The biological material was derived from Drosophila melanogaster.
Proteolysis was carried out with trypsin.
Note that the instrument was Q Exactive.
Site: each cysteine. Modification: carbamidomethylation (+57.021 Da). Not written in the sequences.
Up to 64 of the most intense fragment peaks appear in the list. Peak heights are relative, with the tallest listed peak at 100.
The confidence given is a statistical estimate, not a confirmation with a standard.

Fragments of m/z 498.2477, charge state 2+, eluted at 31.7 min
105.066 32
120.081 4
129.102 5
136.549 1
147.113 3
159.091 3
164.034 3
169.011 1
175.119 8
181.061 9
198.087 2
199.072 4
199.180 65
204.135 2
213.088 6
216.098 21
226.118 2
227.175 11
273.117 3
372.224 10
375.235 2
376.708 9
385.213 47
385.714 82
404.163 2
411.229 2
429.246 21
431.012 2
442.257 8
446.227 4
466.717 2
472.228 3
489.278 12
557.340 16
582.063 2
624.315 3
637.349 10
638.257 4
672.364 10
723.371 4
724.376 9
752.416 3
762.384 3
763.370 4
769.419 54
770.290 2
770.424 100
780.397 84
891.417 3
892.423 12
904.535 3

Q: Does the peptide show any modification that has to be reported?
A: No, there is none to report.

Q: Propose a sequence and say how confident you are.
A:
1) SQGSFNTVR - high

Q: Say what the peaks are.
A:
| m/z | ion |
|---|---|
| 780.397 | y7 |
| 216.098 | b2 |
| 489.278 | y4 |
| 175.119 | y1 |
| 723.371 | y6 |
| 199.072 | b2-NH3 |
| 120.081 | imm F |
| 763.370 | y7-NH3 |
| 273.117 | b3 |
| 762.384 | y7-H2O |
| 375.235 | y3 |
| 198.087 | b2-H2O |
Apparently also in the isolation window: IIPDKGPAGK (2+), giving y1 147.113, y2 204.135, b2 227.175, y4 372.224, y5 429.246, y6 557.340, y7 672.364, y8 769.419